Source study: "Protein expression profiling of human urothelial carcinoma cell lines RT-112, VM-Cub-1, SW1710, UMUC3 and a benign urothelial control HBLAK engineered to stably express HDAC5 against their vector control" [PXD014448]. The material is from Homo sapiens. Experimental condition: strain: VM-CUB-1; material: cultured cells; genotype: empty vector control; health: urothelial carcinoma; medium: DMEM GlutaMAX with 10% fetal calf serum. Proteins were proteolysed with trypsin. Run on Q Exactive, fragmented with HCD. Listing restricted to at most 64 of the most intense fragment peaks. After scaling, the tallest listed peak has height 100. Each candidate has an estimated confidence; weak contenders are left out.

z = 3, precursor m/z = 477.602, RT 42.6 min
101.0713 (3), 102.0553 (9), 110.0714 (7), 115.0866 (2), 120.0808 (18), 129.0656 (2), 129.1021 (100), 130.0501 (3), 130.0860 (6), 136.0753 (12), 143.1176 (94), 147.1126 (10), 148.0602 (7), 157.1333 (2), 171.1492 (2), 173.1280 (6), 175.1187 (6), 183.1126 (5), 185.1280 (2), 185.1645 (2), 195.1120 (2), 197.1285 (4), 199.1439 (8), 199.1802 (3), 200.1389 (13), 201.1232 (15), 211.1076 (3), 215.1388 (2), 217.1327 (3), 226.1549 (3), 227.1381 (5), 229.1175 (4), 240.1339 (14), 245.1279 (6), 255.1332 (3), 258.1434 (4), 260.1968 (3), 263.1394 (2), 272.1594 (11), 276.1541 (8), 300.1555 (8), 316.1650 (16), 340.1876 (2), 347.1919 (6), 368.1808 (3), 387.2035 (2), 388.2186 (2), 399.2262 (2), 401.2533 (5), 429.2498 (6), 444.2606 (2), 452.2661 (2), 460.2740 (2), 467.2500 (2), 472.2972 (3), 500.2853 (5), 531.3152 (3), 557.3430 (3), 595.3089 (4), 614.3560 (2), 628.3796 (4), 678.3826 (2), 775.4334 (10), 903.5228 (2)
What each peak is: 148.0602 y1 +E, 276.1541 y2 +K, 347.1919 y3 +A, 460.2740 y4 +I, 531.3152 y5 +A, 678.3826 y6 +F, 775.4334 y7 +P, 388.2186 y7++, 903.5228 y8 +K, 452.2661 y8++, 300.1555 b2 +(+57.02)-IE, 399.2262 b3 +V, 130.0501 y1-H2O, 258.1434 y2-H2O, 143.1176 a1, 272.1594 a2, 316.1650 int(PFA), 429.2498 int(PFAI), 444.2606 int(KPFA), 500.2853 int(PFAIA), 628.3796 int(PFAIAK), 102.0553 imm. E, 120.0808 imm. F
Peptide: (+57.02)-IEVEKPFAIAKE
Estimated probability: 70%
Measured neutral mass: 1429.784 Da